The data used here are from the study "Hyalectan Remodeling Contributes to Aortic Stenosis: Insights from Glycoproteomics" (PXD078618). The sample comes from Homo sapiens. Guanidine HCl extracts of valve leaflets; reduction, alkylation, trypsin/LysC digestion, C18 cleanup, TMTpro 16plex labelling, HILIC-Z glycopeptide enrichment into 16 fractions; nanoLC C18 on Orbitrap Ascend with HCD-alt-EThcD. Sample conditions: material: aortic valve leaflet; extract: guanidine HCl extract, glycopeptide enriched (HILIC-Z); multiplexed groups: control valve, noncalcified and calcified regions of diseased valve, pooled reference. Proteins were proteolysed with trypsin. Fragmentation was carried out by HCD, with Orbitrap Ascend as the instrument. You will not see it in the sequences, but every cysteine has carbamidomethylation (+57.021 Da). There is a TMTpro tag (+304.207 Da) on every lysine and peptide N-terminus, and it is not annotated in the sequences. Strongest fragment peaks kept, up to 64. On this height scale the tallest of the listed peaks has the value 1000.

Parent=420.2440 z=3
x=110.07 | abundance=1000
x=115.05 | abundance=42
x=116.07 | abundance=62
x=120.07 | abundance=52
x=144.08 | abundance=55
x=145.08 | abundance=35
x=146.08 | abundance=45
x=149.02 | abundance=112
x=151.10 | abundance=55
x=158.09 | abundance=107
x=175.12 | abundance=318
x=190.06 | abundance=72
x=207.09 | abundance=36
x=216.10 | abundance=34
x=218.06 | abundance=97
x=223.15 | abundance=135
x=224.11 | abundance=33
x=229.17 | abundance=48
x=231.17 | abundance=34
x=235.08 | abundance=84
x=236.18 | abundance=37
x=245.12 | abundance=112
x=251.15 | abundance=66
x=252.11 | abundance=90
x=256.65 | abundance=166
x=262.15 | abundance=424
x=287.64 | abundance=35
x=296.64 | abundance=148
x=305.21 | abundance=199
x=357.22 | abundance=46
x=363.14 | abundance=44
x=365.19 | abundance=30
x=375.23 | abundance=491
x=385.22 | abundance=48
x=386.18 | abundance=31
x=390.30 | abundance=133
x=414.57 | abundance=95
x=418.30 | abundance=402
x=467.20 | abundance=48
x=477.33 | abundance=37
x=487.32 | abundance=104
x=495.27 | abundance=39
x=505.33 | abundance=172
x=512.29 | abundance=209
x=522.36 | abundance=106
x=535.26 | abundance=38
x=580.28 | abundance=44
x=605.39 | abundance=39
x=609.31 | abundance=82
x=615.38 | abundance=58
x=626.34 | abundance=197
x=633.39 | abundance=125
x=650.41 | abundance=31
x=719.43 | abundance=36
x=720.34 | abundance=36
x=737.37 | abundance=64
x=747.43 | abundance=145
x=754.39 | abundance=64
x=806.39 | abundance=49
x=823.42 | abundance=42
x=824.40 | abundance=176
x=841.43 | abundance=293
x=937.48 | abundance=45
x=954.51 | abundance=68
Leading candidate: LSQNHISR
Chance of being right: 99%
Theoretical neutral mass: 1257.7114 Da; Precursor error: -1.0 ppm; Bond coverage: 7 of 7; Source protein: Prolargin (PRELP, P51888); Taxon: Homo sapiens; Measured neutral mass: 1257.710 Da
Annotated peaks:
immonium H 110.07
y3 375.23
y2 262.15
b1 418.30
y1 175.12
y7 841.43
y4 512.29
whole tag 305.21
y5 626.34
y7-17 824.40
b2 505.33
y4^2+ 256.65
b4 747.43
int(HI-28) 223.15
a1 390.30
b3 633.39
y2-17 245.12
y1-17 158.09
b2-18 487.32
precursor-17^3+ 414.57
int(NH) 252.11
y5-17 609.31
int(HI) 251.15
y6 754.39
y6-17 737.37
b3-18 615.38
int(SQNH) 467.20
y3-18 357.22
y7-18 823.42
y4-17 495.27
a3 605.39
a2 477.33
a4 719.43
int(SQ) 216.10
int(NH-28) 224.11
int(NHI) 365.19